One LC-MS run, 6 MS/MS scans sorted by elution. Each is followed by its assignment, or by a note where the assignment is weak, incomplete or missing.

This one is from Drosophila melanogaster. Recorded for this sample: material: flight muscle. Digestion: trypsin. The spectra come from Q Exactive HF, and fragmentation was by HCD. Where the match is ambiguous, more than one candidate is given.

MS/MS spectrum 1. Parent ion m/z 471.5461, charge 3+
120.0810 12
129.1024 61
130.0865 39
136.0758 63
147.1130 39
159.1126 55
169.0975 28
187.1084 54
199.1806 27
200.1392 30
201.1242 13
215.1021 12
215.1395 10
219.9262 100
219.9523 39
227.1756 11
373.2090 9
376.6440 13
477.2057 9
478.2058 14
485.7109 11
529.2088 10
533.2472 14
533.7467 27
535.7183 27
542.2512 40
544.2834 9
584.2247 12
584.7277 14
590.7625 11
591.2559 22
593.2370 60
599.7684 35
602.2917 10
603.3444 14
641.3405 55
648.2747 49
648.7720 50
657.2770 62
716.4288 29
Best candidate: VDDLAAELDASQK with a calcium ion in place of two protons (+37.947 Da); the site is not settled, about even, 40%
Explained peaks: 657.2770 -> y12++, 129.1024 -> y1-H2O, 187.1084 -> a2, 648.7720 -> y12-NH3++, 648.2747 -> y12-H2O++, 542.2512 -> y10++, 147.1130 -> y1, 130.0865 -> y1-NH3, 599.7684 -> y11++, 533.7467 -> y10-NH3++, 591.2559 -> y11-NH3++, 533.2472 -> y10-H2O++, 215.1021 -> b2, 485.7109 -> y9++, 590.7625 -> y11-H2O++, 477.2057 -> y9-NH3++

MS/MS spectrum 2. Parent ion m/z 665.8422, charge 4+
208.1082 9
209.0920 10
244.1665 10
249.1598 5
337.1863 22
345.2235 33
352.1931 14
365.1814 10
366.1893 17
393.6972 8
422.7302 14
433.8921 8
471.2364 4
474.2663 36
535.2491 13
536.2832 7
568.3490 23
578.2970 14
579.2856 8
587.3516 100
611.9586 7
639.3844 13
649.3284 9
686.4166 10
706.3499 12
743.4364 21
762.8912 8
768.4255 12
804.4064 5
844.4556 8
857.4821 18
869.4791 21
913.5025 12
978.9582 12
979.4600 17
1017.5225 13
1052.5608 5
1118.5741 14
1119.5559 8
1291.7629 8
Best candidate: QPGVVDAHLVM(ox)HQLTC(cam)NGVLEGIR isolated at M+1, highly likely, 90%
Monoisotopic mass: 2658.3370 Da | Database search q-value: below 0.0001
Explained peaks: 587.3516 -> y5, 474.2663 -> y4, 345.2235 -> y3, 743.4364 -> y7, 857.4821 -> y8, 979.4600 -> b18-NH3++ isotope, 1118.5741 -> y10, 578.2970 -> b6-H2O, 1017.5225 -> y9, 978.9582 -> b18-NH3++, 706.3499 -> b13-NH3++, 365.1814 -> b4-NH3, 209.0920 -> b2-NH3, 686.4166 -> y6, 649.3284 -> b7-H2O, 208.1082 -> b2-H2O, 579.2856 -> b6-NH3, 762.8912 -> b14-NH3++, 393.6972 -> b8-H2O++, 804.4064 -> b8

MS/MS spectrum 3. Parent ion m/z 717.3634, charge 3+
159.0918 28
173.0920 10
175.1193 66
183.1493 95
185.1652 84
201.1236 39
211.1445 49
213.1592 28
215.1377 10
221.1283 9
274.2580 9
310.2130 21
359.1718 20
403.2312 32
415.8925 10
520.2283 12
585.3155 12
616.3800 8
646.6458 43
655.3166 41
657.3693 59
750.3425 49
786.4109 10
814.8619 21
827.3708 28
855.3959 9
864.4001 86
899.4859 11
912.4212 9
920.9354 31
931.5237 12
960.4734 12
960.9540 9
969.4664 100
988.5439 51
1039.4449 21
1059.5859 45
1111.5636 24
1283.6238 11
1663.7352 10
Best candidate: IVPIVEPEVLPDGDHDLDR with a sodium ion in place of a proton (+21.982 Da) (unlocalised), highly likely, 90%
Explained peaks: 969.4664 -> y17++, 183.1493 -> internal-PI-CO, 864.4001 -> y15++, 185.1652 -> a2, 175.1193 -> y1, 750.3425 -> y13++, 211.1445 -> internal-PI, 646.6458 -> y17+++, 655.3166 -> y5, 403.2312 -> y3, 920.9354 -> y16++, 827.3708 -> y7, 213.1592 -> b2, 1039.4449 -> y9, 310.2130 -> b3, 814.8619 -> y14++, 520.2283 -> y9++, 899.4859 -> b8, 960.9540 -> y17-NH3++, 912.4212 -> y16-NH3++, 855.3959 -> y15-H2O++

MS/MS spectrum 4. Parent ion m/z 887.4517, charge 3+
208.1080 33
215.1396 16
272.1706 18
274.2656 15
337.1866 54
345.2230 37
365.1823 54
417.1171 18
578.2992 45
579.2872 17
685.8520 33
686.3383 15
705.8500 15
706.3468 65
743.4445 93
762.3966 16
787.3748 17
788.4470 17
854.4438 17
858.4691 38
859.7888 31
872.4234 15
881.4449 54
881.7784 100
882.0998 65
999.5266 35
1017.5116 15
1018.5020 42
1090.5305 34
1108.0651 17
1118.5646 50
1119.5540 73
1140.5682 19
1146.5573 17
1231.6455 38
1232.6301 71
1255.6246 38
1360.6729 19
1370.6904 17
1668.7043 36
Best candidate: QPGVVDAHLVM(ox)HQLTC(cam)N(deam)GVLEGIR, highly likely, 90%
Monoisotopic mass: 2659.3210 Da | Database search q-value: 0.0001
Explained peaks: 881.7784 -> prec-NH3+++, 743.4445 -> y7, 1119.5540 -> y10, 1232.6301 -> y11, 706.3468 -> b13-NH3++, 881.4449 -> prec-H2O+++, 365.1823 -> b4-NH3, 578.2992 -> b6-H2O, 1018.5020 -> y9, 858.4691 -> y8, 345.2230 -> y3, 999.5266 -> b10-NH3, 1090.5305 -> y19++, 208.1080 -> b2-H2O, 1360.6729 -> y12, 579.2872 -> b6-NH3, 787.3748 -> b8-NH3, 1146.5573 -> b11-NH3, 215.1396 -> internal-LT, 762.3966 -> b14-H2O++, 872.4234 -> y15++, 705.8500 -> b13-H2O++

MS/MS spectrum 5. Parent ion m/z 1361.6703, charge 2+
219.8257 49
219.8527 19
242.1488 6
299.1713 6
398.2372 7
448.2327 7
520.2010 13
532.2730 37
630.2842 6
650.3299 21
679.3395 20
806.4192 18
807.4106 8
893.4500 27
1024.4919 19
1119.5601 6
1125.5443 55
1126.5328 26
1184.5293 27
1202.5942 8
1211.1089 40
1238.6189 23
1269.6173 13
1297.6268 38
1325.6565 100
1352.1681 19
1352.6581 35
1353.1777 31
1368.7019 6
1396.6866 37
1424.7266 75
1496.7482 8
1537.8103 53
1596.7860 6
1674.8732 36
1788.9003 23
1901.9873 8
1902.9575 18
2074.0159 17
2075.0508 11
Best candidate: VSNPSYGDLNHLVSLTMSGVTTC(cam)LR isolated at M+1, almost certain, 99%
Monoisotopic mass: 2720.3262 Da | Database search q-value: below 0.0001
Explained peaks: 1325.6565 -> y12, 1424.7266 -> y13, 1125.5443 -> y10, 1537.8103 -> y14, 1211.1089 -> y22++, 1297.6268 -> b12, 1396.6866 -> b13, 1674.8732 -> y15, 1352.6581 -> prec-NH3++, 1184.5293 -> b11, 893.4500 -> y8, 1238.6189 -> y11, 1788.9003 -> y16, 650.3299 -> y5, 1024.4919 -> y9, 1352.1681 -> prec-H2O++, 806.4192 -> y7, 2074.0159 -> y19, 1269.6173 -> a12, 520.2010 -> internal-PSYGD, 1901.9873 -> y17, 1202.5942 -> y22-NH3++, 448.2327 -> y3, 630.2842 -> b6-H2O, 1596.7860 -> b15

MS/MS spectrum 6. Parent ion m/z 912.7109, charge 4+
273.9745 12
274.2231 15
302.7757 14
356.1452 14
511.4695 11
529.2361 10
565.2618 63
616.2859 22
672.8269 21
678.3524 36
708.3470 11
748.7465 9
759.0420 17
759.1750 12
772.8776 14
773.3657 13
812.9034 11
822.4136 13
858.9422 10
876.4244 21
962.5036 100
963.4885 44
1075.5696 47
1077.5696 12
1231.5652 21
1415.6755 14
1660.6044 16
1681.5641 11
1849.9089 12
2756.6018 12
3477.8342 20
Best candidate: TM(ox)SRPVSTPEEIAQVATISANGDQAIGNLISEAMK isolated at M+2, about even, 50%; alternatively TM(ox)SRPVSTPEEIAQVATISAN(deam)GDQAIGNLISEAMK isolated at M+1, less likely, 5%
Deamidation and a 13C precursor both add about 1 Da.
Explained peaks (top candidate): 962.5036 -> y9, 565.2618 -> y5, 1075.5696 -> y10, 678.3524 -> y6, 616.2859 -> b11++, 1231.5652 -> b11, 672.8269 -> b12++, 876.4244 -> b8, 1415.6755 -> b13, 356.1452 -> internal-PEE, 812.9034 -> b15-H2O++, 708.3470 -> b13++